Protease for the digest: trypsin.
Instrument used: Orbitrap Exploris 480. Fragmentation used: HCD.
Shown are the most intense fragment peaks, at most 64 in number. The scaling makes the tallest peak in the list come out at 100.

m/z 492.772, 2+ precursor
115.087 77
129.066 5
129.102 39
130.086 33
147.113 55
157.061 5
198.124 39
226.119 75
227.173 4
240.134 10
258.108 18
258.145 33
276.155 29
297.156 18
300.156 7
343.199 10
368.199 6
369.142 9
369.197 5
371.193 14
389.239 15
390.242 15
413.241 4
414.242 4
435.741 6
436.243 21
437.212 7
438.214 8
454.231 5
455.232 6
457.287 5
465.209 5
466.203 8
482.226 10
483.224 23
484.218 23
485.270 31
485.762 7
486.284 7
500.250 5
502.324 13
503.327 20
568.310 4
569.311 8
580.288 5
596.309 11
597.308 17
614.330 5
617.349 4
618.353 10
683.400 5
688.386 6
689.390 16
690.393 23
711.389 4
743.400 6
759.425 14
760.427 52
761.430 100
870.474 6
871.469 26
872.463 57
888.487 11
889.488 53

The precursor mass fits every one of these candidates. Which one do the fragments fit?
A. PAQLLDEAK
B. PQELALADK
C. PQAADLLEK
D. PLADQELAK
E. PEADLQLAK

PQAADLLEK, listed as C.

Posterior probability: 99%
Peak labels: 147.113 y1; 276.155 y2; 389.239 y3; 502.324 y4; 617.349 y5; 688.386 y6; 759.425 y7; 226.119 b2; 297.156 b3; 483.224 b5; 596.309 b6; 129.102 y1-H2O; 130.086 y1-NH3; 258.145 y2-H2O; 465.209 b5-H2O; 198.124 a2; 568.310 a6; 258.108 int AAD; 300.156 int ADL; 371.193 int AADL; 413.241 int ADLL